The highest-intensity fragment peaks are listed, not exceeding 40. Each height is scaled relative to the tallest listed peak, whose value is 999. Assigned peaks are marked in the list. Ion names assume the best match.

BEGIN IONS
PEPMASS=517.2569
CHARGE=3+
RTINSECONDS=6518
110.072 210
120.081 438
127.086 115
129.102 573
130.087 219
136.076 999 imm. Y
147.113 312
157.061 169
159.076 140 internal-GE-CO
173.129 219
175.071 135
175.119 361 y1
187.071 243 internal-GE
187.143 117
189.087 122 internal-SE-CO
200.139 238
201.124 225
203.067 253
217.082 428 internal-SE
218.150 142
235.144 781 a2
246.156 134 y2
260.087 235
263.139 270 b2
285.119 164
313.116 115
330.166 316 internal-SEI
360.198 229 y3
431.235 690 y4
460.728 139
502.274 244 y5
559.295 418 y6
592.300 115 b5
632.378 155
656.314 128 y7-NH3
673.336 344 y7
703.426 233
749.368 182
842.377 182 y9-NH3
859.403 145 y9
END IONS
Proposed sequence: YVSEIVGENGAANAR - secure
Formula: C65H104N20O24
Calculated mass: 1548.7532 Da
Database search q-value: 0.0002
From protein: Phosphotransferase (TRIADDRAFT_50939, B3S8Y6)

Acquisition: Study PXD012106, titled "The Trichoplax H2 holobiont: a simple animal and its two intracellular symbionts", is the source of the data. Derived from Trichoplax sp. H2. The sample: material: whole animals. Protease used: trypsin. MS instrument: Q Exactive | fragmentation: HCD.